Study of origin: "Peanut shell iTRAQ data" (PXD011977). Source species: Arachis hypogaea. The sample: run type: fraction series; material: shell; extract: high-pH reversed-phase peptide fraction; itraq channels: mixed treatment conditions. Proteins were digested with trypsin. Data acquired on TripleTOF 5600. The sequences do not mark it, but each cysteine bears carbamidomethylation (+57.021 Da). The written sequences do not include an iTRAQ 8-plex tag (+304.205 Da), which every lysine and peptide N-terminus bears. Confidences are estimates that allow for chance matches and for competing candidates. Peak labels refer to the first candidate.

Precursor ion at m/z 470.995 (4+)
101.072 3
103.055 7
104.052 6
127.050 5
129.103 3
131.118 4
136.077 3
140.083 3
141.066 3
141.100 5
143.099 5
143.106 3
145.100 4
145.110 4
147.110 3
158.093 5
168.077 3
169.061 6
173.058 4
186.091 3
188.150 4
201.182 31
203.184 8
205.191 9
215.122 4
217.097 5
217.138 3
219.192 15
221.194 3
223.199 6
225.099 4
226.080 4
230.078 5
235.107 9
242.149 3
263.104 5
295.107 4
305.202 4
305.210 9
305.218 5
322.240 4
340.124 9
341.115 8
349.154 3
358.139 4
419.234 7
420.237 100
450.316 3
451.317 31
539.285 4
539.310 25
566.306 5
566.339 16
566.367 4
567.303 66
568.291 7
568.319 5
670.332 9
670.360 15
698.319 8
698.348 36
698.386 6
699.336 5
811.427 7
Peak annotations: y1 +K 451.317; y2 +D 566.339; b1 +D 420.237; b2 +F 567.303; b3 +M 698.348; b4 +I 811.427; a2 539.310; a3 670.360; GD internal 173.058; GGD internal 230.078; DF-CO internal 235.107; IQ internal 242.149; DF internal 263.104; QGGD internal 358.139; imm. Q 101.072; imm. M 104.052; intact tag 305.210
Candidate peptides:
  DFMIQGGDFDK | almost certain
Modifications: only the fixed ones
Molecular formula: C70[13C]14H129N19[15N]2O25S
Calculated mass: 1879.9600 Da
Backbone bonds with an ion: 6 of 10
Order not shown by the fragments: Q5-F9